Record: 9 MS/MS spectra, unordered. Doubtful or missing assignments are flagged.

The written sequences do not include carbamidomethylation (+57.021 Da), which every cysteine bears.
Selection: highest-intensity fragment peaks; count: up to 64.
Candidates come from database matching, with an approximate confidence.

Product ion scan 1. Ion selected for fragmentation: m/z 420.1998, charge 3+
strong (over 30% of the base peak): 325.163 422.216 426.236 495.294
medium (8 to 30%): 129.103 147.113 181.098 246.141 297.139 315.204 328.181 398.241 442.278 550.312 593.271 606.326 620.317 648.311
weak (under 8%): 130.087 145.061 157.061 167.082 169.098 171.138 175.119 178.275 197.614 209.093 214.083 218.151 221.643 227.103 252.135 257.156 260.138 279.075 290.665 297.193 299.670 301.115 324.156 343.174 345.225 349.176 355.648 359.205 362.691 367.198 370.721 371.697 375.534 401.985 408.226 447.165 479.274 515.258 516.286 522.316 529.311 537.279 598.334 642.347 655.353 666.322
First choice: EGRPPEPT[Phospho]PAK, probability 0.99
Elemental formula: C51H84N15O20P
Theoretical neutral mass: 1257.5755 Da
Precursor mass error: +1.7 ppm
Precursor neutral mass: 1257.578 Da
Fragment assignments:
m/z 147.113: y1
m/z 218.151: y2
m/z 315.204: y3
m/z 593.271: y5
m/z 297.139: y5²⁺
m/z 343.174: b3
m/z 537.279: b5
m/z 666.322: b6
m/z 129.103: y1-H2O
m/z 130.087: y1-NH3
m/z 297.193: y3-H2O
m/z 398.241: y4-H3PO4
m/z 495.294: y5-H3PO4
m/z 516.286: y10-H3PO4²⁺
m/z 325.163: b3-H2O
m/z 422.216: b4-H2O
m/z 260.138: b5-H2O²⁺
m/z 648.311: b6-H2O
m/z 169.098: int(PA)
m/z 209.093: int(PE-H2O)
m/z 227.103: int(PE)
m/z 279.075: int(PT[Phospho])
m/z 324.156: int(PPE)
m/z 447.165: int(PT[Phospho]PA)

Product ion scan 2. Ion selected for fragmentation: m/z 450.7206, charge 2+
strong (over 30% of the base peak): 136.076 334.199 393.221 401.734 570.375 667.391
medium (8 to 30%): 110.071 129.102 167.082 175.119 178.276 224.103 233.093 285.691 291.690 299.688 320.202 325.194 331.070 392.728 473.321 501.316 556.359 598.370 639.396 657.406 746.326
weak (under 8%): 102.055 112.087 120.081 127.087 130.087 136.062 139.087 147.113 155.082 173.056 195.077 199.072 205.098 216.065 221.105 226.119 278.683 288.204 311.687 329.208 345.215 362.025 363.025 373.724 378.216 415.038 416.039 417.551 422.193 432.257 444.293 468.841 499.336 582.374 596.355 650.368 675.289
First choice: YS[Phospho]PGKLR, probability 0.98
Elemental formula: C37H62N11O13P
Theoretical neutral mass: 899.4266 Da
Precursor mass error: +0.0 ppm
Precursor neutral mass: 899.427 Da
Fragment assignments:
m/z 175.119: y1
m/z 288.204: y2
m/z 473.321: y4
m/z 570.375: y5
m/z 285.691: y5²⁺
m/z 331.070: b2
m/z 639.396: y6-H3PO4
m/z 320.202: y6-H3PO4²⁺
m/z 233.093: b2-H3PO4
m/z 401.734: p-H3PO4²⁺
m/z 112.087: imm. R-NH3
m/z 136.076: imm. Y

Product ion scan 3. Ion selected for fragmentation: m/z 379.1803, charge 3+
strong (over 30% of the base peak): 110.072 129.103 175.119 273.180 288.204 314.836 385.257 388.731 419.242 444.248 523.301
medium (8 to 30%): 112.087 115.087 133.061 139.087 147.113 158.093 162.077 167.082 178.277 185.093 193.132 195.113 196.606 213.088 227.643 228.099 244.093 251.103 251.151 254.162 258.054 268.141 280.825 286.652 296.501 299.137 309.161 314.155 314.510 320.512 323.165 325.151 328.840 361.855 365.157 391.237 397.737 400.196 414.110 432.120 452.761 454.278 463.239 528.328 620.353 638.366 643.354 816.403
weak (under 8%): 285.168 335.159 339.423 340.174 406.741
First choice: DQRPSS[Phospho]PIR, probability 0.95
Elemental formula: C43H75N16O18P
Theoretical neutral mass: 1134.5183 Da
Precursor mass error: +0.7 ppm
Precursor neutral mass: 1134.519 Da
Fragment assignments:
m/z 175.119: y1
m/z 288.204: y2
m/z 385.257: y3
m/z 193.132: y3²⁺
m/z 244.093: b2
m/z 400.196: b3
m/z 158.093: y1-NH3
m/z 454.278: y4-H3PO4
m/z 227.643: y4-H3PO4²⁺
m/z 638.366: y6-H3PO4
m/z 397.737: y7-H3PO4²⁺
m/z 112.087: imm. R-NH3

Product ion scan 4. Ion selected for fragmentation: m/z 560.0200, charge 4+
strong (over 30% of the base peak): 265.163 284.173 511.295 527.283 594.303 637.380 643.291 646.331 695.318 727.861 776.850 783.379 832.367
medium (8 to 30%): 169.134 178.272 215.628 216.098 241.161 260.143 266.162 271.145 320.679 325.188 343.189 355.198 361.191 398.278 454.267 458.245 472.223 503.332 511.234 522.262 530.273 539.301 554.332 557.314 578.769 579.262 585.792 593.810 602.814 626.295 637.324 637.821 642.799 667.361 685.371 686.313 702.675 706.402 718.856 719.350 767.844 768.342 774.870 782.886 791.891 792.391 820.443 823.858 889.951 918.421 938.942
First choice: MKTPVQYSQQQNS[Phospho]PQKHK, probability 0.99
Elemental formula: C92H150N29O32PS
Theoretical neutral mass: 2236.0460 Da
Precursor mass error: +2.2 ppm
Precursor neutral mass: 2236.051 Da
Fragment assignments:
m/z 284.173: y2
m/z 637.380: y5
m/z 918.421: y7
m/z 695.318: y11²⁺
m/z 776.850: y12²⁺
m/z 938.942: y15²⁺
m/z 626.295: y15³⁺
m/z 702.675: y17³⁺
m/z 260.143: b2
m/z 361.191: b3
m/z 458.245: b4
m/z 557.314: b5
m/z 685.371: b6
m/z 343.189: b6²⁺
m/z 266.162: y2-H2O
m/z 706.402: y6-H3PO4
m/z 820.443: y7-H3PO4
m/z 578.769: y9-H2O²⁺
m/z 579.262: y9-NH3²⁺
m/z 602.814: y10-H3PO4²⁺
m/z 642.799: y10-H2O²⁺
m/z 643.291: y10-NH3²⁺
m/z 646.331: y11-H3PO4²⁺
m/z 686.313: y11-H2O²⁺
m/z 727.861: y12-H3PO4²⁺
m/z 767.844: y12-H2O²⁺
m/z 768.342: y12-NH3²⁺
m/z 791.891: y13-H3PO4²⁺
m/z 832.367: y13-NH3²⁺
m/z 889.951: y15-H3PO4²⁺
m/z 539.301: b5-H2O
m/z 667.361: b6-H2O
m/z 216.098: int(SQ)
m/z 325.188: int(PVQ)
m/z 472.223: int(SQQQ)
m/z 792.391: y13-H3PO4²⁺ iso1

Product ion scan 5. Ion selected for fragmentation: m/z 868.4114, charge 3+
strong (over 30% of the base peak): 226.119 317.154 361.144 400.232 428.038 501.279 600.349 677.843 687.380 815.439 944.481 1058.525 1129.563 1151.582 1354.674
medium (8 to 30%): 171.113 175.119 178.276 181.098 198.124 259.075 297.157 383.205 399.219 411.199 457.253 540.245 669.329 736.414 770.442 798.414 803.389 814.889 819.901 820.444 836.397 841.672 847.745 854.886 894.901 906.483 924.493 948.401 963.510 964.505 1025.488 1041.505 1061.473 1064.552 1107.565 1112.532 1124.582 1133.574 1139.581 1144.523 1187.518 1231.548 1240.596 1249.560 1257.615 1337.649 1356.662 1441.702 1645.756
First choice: SGT[Phospho]PPRQGSITSPQANEQSVTPQR, probability 0.80 / S[Phospho]GTPPRQGSITSPQANEQSVTPQR, probability 0.20
Precursor neutral mass: 2602.212 Da
Fragment assignments (first sequence):
m/z 175.119: y1
m/z 400.232: y3
m/z 501.279: y4
m/z 600.349: y5
m/z 687.380: y6
m/z 815.439: y7
m/z 944.481: y8
m/z 1058.525: y9
m/z 1129.563: y10
m/z 1257.615: y11
m/z 1354.674: y12
m/z 677.843: y12²⁺
m/z 1441.702: y13
m/z 1139.581: y21²⁺
m/z 948.401: b9
m/z 1061.473: b10
m/z 1249.560: b12
m/z 894.901: b17²⁺
m/z 383.205: y3-NH3
m/z 798.414: y7-NH3
m/z 399.219: y7-H2O²⁺
m/z 1041.505: y9-NH3
m/z 1112.532: y10-NH3
m/z 1240.596: y11-NH3
m/z 1337.649: y12-NH3
m/z 669.329: y12-NH3²⁺
m/z 963.510: b10-H3PO4
m/z 1064.552: b11-H3PO4
m/z 1144.523: b11-H2O
m/z 1151.582: b12-H3PO4
m/z 1231.548: b12-H2O
m/z 198.124: int(PQ-CO)
m/z 226.119: int(PQ)
m/z 297.157: int(PQA)
m/z 411.199: int(PQAN)
m/z 540.245: int(PQANE)
m/z 964.505: b10-H3PO4 iso1

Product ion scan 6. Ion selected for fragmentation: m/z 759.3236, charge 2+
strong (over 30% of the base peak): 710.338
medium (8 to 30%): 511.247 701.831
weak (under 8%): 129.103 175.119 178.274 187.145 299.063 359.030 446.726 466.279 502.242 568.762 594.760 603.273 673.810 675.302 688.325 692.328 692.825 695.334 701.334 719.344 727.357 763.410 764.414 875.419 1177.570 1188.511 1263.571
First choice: TLS[Phospho]DESICSNRR, probability 0.95
Elemental formula: C55H97N20O26PS
Theoretical neutral mass: 1516.6341 Da
Precursor mass error: -1.0 ppm
Precursor neutral mass: 1516.633 Da
Fragment assignments:
m/z 175.119: y1
m/z 692.328: y5
m/z 446.726: y7²⁺
m/z 511.247: y8²⁺
m/z 568.762: y9²⁺
m/z 675.302: y5-NH3
m/z 875.419: y7-NH3
m/z 502.242: y8-H2O²⁺
m/z 603.273: y10-H3PO4²⁺
m/z 187.145: a2
m/z 710.338: p-H3PO4²⁺

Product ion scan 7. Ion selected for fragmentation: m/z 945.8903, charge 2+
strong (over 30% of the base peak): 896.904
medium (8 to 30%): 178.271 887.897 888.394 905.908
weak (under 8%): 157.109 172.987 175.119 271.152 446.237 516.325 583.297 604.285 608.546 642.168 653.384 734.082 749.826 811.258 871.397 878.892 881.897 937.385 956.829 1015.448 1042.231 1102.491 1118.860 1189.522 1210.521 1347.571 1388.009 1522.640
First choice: no confident match
Precursor neutral mass: 1889.766 Da

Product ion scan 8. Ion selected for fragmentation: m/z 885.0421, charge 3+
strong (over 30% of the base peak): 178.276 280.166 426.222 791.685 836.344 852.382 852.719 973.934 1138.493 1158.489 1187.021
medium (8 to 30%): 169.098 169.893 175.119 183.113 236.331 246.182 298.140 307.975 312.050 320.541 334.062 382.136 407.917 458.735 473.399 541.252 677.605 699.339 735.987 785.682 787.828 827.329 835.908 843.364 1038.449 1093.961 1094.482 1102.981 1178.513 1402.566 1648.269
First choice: no peptide assigned
Precursor neutral mass: 2652.104 Da

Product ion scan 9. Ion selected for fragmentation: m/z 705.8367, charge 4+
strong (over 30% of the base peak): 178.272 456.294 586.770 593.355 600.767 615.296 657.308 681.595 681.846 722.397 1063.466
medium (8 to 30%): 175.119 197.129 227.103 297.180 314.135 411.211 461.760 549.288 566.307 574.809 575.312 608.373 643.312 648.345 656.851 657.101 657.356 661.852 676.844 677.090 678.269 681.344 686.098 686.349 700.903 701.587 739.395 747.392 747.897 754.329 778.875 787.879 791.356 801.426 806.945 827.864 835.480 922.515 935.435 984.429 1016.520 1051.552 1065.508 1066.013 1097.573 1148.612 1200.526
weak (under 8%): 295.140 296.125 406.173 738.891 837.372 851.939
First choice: no confident match
Precursor neutral mass: 2819.318 Da

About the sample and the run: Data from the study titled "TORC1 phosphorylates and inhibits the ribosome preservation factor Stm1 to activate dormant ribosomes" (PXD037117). Species in the dataset: Saccharomyces cerevisiae and Homo sapiens. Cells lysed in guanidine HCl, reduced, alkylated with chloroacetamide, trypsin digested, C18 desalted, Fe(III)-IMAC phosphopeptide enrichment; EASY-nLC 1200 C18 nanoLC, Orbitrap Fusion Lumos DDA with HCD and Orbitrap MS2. Source instrument: Orbitrap Fusion Lumos.